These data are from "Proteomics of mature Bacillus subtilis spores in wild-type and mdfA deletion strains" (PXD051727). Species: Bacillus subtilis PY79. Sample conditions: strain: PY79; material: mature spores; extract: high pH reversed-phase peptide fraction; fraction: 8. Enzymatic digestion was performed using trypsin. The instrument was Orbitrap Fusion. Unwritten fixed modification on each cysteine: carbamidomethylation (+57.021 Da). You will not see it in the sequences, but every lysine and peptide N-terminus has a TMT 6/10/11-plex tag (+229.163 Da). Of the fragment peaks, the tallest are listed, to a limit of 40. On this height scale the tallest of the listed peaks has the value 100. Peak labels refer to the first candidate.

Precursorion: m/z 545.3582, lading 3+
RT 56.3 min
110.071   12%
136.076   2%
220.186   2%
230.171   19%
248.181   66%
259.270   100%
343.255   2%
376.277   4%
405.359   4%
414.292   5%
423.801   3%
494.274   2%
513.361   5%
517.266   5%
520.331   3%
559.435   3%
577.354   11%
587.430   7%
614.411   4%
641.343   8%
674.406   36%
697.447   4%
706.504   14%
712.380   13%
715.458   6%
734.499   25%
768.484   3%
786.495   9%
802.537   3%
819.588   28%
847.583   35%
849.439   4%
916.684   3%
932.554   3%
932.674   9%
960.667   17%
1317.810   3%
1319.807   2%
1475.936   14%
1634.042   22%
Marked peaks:
376.277,y1 +K
520.331,y3 +GS
577.354,y4 +G
674.406,y5 +P
587.430,b1 +K
734.499,b2 +F
847.583,b3 +I
960.667,b4 +L
559.435,a1
706.504,a2
819.588,a3
932.674,a4
230.171,intact tag
Proposed peptide: KFILPGGSK (confidence 99%)
Monoisotopic mass: 1633.0535 Da
Precursor error: -0.5 ppm
Matched intensity: 41%
Bonds covered: 7 of 8
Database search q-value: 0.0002
Observed mass: 1633.053 Da
Residues the ladder does not order: G7-S8
Another precursor seems to contribute: IAVTTAHAFYVGR, 3+, precursor 545.64. Ions: b2 414.292, y4 494.274, b3 513.361, b4 614.411, y5 641.343, y6 712.380, b5 715.458, b6 786.495, y7 849.439